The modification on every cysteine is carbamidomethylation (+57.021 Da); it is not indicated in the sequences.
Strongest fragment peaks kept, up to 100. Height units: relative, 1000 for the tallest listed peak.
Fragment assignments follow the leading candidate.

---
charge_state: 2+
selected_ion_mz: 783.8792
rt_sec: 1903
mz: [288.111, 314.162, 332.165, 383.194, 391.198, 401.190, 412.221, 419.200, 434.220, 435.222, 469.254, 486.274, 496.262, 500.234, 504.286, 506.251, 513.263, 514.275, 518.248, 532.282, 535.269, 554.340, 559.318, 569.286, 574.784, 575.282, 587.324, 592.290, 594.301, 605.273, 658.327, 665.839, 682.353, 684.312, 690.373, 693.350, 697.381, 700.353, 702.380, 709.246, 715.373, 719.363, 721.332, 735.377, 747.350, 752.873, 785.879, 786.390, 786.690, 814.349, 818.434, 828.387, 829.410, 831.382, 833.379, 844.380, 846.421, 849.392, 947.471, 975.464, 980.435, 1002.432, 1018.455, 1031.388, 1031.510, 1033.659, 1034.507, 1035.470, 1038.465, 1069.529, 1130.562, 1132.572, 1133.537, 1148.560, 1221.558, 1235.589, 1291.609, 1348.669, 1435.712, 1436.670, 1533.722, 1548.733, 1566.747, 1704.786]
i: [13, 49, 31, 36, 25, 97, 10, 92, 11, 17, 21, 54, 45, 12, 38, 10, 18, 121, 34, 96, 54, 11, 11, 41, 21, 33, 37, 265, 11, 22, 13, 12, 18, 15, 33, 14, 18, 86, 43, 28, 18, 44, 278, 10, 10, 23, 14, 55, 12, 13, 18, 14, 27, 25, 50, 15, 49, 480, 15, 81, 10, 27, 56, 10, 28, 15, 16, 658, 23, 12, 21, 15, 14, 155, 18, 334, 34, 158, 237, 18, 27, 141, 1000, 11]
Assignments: 434.220: y3 +CVR; 535.269: y4 +T; 592.290: y5 +G; 721.332: y6 +Q(+0.98); 849.392: y7 +Q; 1035.470: y8 +W; 1148.560: y9 +L; 574.784: y9(2+); 1235.589: y10 +S; 1348.669: y11 +L; 1435.712: y12 +S; 332.165: b3 +MSL; 419.200: b4 +S; 532.282: b5 +L; 846.421: b7 +WQ; 975.464: b8 +Q(+0.98); 1133.537: b10 +GT; 831.382: y7-H2O; 1018.455: y8-NH3; 665.839: y11-H2O(2+); 401.190: b4-H2O; 514.275: b5-H2O; 700.353: b6-H2O; 504.286: a5; 947.471: a8; 1566.747: p
Top candidate: MSLSLWQQ(+0.98)GTCVR
Confidence: 0.99
PTMs: deamidation on Q8
Chemical formula: C66H107N19O21S2
Precursor error: +6.9 ppm
Matched intensity: 76%
Backbone bonds with an ion: 10 of 12
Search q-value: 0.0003

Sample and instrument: The sample derives from Phytophthora nicotianae. Sample details: material: zoospore flagella membrane fraction; time: zoospore stage; medium: V8 liquid medium, then 2% water agar for 7 days, zoospores released in water; extract: membrane-enriched (Mem-PER), SDS-PAGE gel band in-gel tryptic digest. The proteins were cleaved with trypsin. Tandem mass spectra were obtained on timsTOF Pro.